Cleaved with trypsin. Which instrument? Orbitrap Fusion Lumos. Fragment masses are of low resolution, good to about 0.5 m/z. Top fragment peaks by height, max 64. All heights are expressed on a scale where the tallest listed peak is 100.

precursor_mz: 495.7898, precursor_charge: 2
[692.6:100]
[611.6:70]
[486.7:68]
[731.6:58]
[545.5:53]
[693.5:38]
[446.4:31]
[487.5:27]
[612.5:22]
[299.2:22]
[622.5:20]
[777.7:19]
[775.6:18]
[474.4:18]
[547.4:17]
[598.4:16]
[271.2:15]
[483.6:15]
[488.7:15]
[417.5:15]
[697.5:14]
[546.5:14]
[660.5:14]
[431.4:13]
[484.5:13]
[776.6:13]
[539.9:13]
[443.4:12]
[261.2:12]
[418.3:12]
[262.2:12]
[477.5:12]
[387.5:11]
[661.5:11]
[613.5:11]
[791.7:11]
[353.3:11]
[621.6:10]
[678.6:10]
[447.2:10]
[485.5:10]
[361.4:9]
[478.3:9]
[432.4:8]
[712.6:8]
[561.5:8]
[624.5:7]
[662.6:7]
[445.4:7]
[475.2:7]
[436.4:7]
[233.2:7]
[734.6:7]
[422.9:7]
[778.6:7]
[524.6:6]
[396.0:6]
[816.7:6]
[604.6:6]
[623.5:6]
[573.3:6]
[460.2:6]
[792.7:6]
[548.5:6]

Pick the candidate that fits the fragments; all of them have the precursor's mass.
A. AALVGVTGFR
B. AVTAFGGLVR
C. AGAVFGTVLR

AGAVFGTVLR, option C. Matched b and y fragment ions: 3 for A, 5 for B and 12 for C.

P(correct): 99%
Fragment matches: 692.6 y6, 486.7 prec-H2O^2+, 545.5 y5, 693.5 y6 isotope, 446.4 b5, 299.2 b4, 271.2 a4 or y2-NH3, 546.5 y5 isotope, 387.5 y3 or y7-H2O^2+, 791.7 y7, 447.2 b5 isotope, 816.7 b9, 604.6 b7, 792.7 y7 isotope